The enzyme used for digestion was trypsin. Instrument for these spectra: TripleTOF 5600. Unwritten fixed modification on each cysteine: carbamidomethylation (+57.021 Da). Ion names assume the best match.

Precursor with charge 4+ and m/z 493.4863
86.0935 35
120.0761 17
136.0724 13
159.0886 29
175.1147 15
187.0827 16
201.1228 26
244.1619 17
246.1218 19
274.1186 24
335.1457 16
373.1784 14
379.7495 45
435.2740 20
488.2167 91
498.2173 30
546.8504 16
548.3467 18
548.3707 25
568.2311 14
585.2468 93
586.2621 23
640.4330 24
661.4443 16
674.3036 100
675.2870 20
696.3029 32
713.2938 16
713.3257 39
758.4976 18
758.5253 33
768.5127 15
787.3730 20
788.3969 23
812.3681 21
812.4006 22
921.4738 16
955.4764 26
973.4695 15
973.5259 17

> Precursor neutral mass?
By the relation M = (m/z − 1.00728) × 4, M is 1969.916 Da.

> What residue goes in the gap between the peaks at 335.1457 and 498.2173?
A gap of 163.0716 fits tyrosine (Y), residue mass 163.0633.

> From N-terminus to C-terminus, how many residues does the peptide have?
15 amino acid residues.

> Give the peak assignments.
335.1457 (y2 +CR), 498.2173 (y3 +Y), 585.2468 (y4 +S), 713.2938 (y5 +Q), 812.3681 (y6 +V), 373.1784 (b3 +TRD), 488.2167 (b4 +D), 787.3730 (b6 +WL), 973.4695 (b8 +VS), 955.4764 (b8-H2O), 86.0935 (immonium L/I)

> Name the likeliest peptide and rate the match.
TRDDWLVSWVQSYCR (confidence 99%)